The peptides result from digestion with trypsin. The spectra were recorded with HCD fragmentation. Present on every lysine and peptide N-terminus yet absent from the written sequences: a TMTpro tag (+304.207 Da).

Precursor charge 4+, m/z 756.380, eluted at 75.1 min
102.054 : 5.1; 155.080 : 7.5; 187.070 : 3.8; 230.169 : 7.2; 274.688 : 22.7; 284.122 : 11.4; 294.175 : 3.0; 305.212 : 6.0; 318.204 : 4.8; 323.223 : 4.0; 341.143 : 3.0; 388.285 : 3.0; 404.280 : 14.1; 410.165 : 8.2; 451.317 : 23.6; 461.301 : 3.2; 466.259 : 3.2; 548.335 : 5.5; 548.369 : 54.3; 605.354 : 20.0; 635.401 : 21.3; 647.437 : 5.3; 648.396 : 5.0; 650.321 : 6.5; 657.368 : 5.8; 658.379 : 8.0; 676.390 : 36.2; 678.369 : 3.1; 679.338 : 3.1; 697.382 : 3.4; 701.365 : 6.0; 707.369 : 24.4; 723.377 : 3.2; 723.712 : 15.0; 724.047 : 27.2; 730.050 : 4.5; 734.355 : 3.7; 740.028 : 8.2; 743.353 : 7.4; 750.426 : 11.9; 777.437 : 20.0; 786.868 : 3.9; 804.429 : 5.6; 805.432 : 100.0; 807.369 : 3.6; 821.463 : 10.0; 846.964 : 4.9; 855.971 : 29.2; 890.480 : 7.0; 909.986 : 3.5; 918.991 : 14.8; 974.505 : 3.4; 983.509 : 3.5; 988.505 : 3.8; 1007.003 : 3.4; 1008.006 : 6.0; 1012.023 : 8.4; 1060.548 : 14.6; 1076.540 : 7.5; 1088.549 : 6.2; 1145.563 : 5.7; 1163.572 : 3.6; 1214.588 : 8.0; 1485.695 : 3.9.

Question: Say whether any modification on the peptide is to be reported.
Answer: Yes, report phosphorylation on S11.

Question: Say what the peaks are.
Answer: 451.317 (y1); 548.369 (y2); 274.688 (y2^2); 635.401 (y3); 318.204 (y3^2); 750.426 (y4); 821.463 (y5); 657.368 (y10^2); 855.971 (y14^2); 740.028 (y19^3); 404.280 (b1); 461.301 (b2); 548.335 (b3); 605.354 (b4); 676.390 (b5); 805.432 (b6); 1088.549 (b9); 1145.563 (b10); 466.259 (y6-H2O^2); 846.964 (y14-H2O^2); 890.480 (y15-H3PO4^2); 918.991 (y16-H3PO4^2); 983.509 (y17-H3PO4^2); 1012.023 (y18-H3PO4^2); 1060.548 (y19-H3PO4^2); 658.379 (b5-H2O); 1214.588 (b11-H3PO4); 988.505 (b19-H3PO4^2); 648.396 (a5); 777.437 (a6); 155.080 (internal PG); 187.070 (internal GE); 284.122 (internal EPG); 341.143 (internal PGEG); 102.054 (immonium E); 305.212 (tag ion)

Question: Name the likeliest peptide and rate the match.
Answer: VGSGAEPGEGS[Phospho]PGSRPGPIQADSPK
Confidence: fairly confident
Other contenders: none

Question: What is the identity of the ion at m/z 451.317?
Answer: m/z 451.317 represents y1, namely the last residue (K), charge 1+.

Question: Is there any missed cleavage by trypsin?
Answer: Missed sites: 0.

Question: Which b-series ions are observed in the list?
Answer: b1, b2, b3, b4, b5, b6, b9 and b10.

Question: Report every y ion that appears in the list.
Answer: y1, y2, y3, y4, y5, y10, y14 and y19.